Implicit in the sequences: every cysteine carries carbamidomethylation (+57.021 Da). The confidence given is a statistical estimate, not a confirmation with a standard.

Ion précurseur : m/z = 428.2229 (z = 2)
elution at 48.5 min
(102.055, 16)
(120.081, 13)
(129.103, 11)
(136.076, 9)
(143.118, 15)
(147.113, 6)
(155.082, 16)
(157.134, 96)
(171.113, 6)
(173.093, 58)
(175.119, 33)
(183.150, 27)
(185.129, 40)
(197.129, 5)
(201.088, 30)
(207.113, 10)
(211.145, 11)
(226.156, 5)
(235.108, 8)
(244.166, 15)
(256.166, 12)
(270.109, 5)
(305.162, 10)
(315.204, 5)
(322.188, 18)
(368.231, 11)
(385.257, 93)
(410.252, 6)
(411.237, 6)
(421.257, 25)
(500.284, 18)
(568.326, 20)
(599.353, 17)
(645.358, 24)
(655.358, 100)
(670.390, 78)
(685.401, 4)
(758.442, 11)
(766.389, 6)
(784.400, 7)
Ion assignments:
* 102.055 = immonium E
* 120.081 = immonium F
* 173.093 = a(2)
* 175.119 = y(1)
* 201.088 = b(2)
* 270.109 = b(3)-H2O
* 305.162 = y(2)-NH3
* 322.188 = y(2)
* 421.257 = y(3)
* 568.326 = y(4)
* 655.358 = y(5)
* 766.389 = y(6)-H2O
* 784.400 = y(6)
Candidates: {"AESFVFR": 0.99}
PTMs: none; Precursor error: +3.0 ppm; Share of listed intensity explained: 38%; Bonds covered: 6 of 6; Precursor neutral mass: 854.431 Da; Order not shown by the fragments: none
Probable co-eluting peptide: AIAVDPLR (2+), giving b(2) 185.129, b(3) 256.166, y(3) 385.257, y(4) 500.284, y(5) 599.353, y(6) 670.390

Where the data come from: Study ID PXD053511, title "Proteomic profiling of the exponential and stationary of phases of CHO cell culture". Species of origin: Cricetulus griseus. enzyme=trypsin. The instrument was Orbitrap Eclipse, and the fragmentation method was HCD.